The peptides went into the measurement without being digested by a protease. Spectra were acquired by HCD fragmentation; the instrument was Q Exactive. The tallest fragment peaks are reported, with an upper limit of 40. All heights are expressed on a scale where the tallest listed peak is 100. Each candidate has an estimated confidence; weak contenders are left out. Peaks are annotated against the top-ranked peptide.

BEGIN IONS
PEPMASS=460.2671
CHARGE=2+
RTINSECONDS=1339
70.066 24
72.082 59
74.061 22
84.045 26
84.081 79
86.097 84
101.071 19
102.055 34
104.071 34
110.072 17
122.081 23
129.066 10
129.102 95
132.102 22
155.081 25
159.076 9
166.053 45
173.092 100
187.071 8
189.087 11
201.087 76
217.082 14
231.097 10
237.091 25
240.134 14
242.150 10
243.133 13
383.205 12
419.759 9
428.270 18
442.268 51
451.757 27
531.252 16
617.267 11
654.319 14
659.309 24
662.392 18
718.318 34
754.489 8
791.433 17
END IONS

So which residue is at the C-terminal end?
M, methionine.

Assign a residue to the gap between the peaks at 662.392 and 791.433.
gap=129.041; residue=glutamate (E); residue mass=129.043

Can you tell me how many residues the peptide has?
8 residues in total.

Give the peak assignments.
mz,ion
84.045,imm. E-H2O
84.081,imm. K-NH3
86.097,imm. L/I
102.055,imm. E
166.053,y1
173.092,y2-CH4SO
237.091,y2
240.134,b2-H2O
428.270,precursor-CH4SO(2+)
442.268,int(EAKI)
451.757,precursor-NH3(2+)
662.392,y6
754.489,b7
791.433,y7

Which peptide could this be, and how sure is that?
KEAKIIAM[Oxidation], 98%